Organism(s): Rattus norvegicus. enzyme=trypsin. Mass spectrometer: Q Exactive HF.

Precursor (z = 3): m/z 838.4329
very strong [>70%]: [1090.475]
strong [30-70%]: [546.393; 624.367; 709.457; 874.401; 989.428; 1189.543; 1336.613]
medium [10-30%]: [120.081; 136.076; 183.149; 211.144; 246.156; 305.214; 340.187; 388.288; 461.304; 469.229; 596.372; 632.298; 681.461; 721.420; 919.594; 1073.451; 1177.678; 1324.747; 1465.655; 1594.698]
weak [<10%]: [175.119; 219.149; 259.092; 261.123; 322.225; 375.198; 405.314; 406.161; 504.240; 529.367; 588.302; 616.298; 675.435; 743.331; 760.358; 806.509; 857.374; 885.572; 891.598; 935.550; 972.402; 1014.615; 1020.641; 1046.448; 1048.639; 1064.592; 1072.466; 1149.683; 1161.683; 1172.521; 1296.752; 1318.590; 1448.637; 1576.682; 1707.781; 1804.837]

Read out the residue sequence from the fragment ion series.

Converting the precursor at m/z 838.4329 (3+) to neutral mass gives 2512.277 Da.

For the y series, read from the C-terminus and start from water plus a proton (19.018):
y1 175.119: +156.101 = R
y2 246.156: +71.037 = A
y3 375.198: +129.042 = E
y4 504.240: +129.042 = E
y5 632.298: +128.058 = Q
y6 760.358: +128.060 = Q
y7 874.401: +114.043 = N
y8 989.428: +115.027 = D
y9 1090.475: +101.047 = T
y10 1189.543: +99.068 = V
y11 1336.613: +147.070 = F
y12 1465.655: +129.042 = E
y13 1594.698: +129.043 = E
y14 1707.781: +113.083 = L/I
y15 1804.837: +97.056 = P
From the final y ion to the full peptide (MH+): 708.45 = unidentified residues

With a proton (1.007) as the starting point, the b ladder from the N-terminus reads:
b2 546.393: +545.386 = a gap that may be K(+304.21) + L/I (this step gives no order)
b3 709.457: +163.064 = Y
b4 806.509: +97.052 = P
b5 919.594: +113.085 = L/I
b6 1048.639: +129.045 = E
b7 1177.678: +129.039 = E
b8 1324.747: +147.069 = F

So far the sequence reads [545.386]YPLEEFVTDNQQEEAR, with masses in place of the unread parts. Any L could be I.

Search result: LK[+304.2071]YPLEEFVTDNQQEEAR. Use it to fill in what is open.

LK[+304.2071] accounts for the 545.386 gap (calc. 545.386).
Total: 2512.277 Da calculated, 2512.277 Da from the precursor.

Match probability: 0.99
Annotation:
120.081: imm F
136.076: imm Y
175.119: y1
183.149: PL-CO internal
211.144: PL internal
246.156: y2
259.092: EE internal
261.123: YP internal
305.214: whole tag
340.187: PLE internal
375.198: y3
406.161: EEF internal
469.229: PLEE internal
504.240: y4
529.367: b2-NH3
546.393: b2
596.372: K[+304.2071]Y internal
616.298: PLEEF internal
632.298: y5
681.461: a3
709.457: b3
743.331: y6-NH3
760.358: y6
806.509: b4
857.374: y7-NH3
874.401: y7
891.598: a5
919.594: b5
972.402: y8-NH3
989.428: y8
1020.641: a6
1048.639: b6
1072.466: y9-H2O
1073.451: y9-NH3
1090.475: y9
1149.683: a7
1172.521: y10-NH3
1177.678: b7
1189.543: y10
1296.752: a8
1318.590: y11-H2O
1324.747: b8
1336.613: y11
1448.637: y12-NH3
1465.655: y12
1576.682: y13-H2O
1594.698: y13
1707.781: y14
1804.837: y15